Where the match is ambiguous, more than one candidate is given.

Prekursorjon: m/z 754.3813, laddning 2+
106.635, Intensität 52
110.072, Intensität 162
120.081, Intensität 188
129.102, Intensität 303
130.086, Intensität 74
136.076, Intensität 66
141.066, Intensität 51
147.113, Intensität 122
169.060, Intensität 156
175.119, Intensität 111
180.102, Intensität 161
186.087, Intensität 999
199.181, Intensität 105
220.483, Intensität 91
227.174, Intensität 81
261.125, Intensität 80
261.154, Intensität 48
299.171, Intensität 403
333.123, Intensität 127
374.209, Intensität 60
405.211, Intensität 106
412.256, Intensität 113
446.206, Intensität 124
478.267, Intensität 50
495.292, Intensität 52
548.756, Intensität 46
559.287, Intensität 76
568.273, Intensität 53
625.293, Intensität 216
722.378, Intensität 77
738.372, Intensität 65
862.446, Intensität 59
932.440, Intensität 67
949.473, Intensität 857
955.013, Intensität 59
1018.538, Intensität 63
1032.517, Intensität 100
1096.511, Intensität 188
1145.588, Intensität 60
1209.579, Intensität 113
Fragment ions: y1-H2O 129.10; y1-NH3 130.09; imm. Y 136.08; y1 147.11; b2-NH3 169.06; b2 186.09; IL-CO internal 199.18; IL internal 227.17; LM[Oxidation] internal 261.13; y2 261.15; b3 299.17; ILM[Oxidation] internal 374.21; y4 405.21; b4 412.26; b5-CH4SO 495.29; y10++ 548.76; b5 559.29; y5 568.27; y6 625.29; precursor-CH4SO++ 722.38; y7 738.37; y9-NH3 932.44; y9 949.47; y10 1096.51; y11-CH4SO 1145.59; y11 1209.58
Likeliest peptide: GQILM[Oxidation]PNIGYGSNK - 99%
Calculated monoisotopic mass: 1506.7501 Da | Precursor error: -1.3 ppm | Bond coverage: 10 of 13 | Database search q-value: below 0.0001 | Protein's organism: Homo sapiens | Measured neutral mass: 1506.748 Da | Order not fixed by the main ion series: G1-Q2, P6-N7, G11-S12

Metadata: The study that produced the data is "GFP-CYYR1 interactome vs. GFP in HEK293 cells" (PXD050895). Species sampled: Homo sapiens. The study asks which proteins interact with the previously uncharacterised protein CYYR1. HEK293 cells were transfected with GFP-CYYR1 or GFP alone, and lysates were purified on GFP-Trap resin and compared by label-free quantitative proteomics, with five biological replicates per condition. Enzymatic digestion was performed using trypsin. The mass spectrometer used was Q Exactive HF-X, with HCD as the fragmentation method.